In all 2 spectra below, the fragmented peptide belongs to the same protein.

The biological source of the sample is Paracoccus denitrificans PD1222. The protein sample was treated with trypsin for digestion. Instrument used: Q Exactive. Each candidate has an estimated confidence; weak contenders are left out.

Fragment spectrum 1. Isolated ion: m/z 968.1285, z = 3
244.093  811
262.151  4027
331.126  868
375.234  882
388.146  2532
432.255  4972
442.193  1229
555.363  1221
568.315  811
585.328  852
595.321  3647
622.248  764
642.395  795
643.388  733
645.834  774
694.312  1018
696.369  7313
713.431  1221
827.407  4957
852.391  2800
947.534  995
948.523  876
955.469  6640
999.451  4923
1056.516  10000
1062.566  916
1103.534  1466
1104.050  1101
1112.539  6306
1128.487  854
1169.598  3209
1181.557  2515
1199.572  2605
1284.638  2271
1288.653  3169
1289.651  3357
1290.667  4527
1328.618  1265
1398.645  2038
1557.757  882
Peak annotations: 262.15 -> y2; 375.23 -> y3; 432.26 -> y4; 595.32 -> y5; 696.37 -> y6; 827.41 -> y7; 955.47 -> y8; 1056.52 -> y9; 1169.60 -> y10; 1284.64 -> y11; 244.09 -> b3; 694.31 -> b7; 852.39 -> b9; 999.45 -> b10; 1112.54 -> b11; 1199.57 -> b12; 1181.56 -> b12-H2O; 1328.62 -> b13-H2O; 331.13 -> internal-TND; 388.15 -> internal-GTND
Possible sequences:
- AGDIAEHSAFLSFGTNDLTQMTYGLSR 0.99

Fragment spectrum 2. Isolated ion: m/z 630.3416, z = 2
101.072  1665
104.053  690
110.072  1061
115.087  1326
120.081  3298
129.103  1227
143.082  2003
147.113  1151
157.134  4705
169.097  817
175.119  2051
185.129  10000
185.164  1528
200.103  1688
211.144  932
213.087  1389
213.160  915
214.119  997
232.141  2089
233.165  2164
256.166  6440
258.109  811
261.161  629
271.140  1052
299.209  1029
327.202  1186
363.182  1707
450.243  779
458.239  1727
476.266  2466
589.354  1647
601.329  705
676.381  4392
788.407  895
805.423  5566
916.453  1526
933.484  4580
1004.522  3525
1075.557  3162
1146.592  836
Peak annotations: 175.12 -> y1; 232.14 -> y2; 363.18 -> y3; 476.27 -> y4; 589.35 -> y5; 676.38 -> y6; 805.42 -> y7; 933.48 -> y8; 1004.52 -> y9; 1075.56 -> y10; 1146.59 -> y11; 185.13 -> b2; 256.17 -> b3; 327.20 -> b4; 916.45 -> y8-NH3; 458.24 -> y8-H2O++; 157.13 -> a2; 299.21 -> a4; 115.09 -> internal-AA-CO; 143.08 -> internal-AA; 200.10 -> internal-AQ; 214.12 -> internal-AAA; 258.11 -> internal-QE; 271.14 -> internal-AAQ; 101.07 -> Q immonium; 104.05 -> M immonium
Possible sequences:
- LAAAQESILMGR 0.99

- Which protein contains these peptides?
  Pyruvate, phosphate dikinase (Pden_0541, A1AZF9).

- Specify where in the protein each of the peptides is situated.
  AGDIAEHSAFLSFGTNDLTQMTYGLSR (720-746), LAAAQESILMGR (831-842).

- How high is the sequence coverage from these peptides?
  A total of 39 of 853 residues (5%).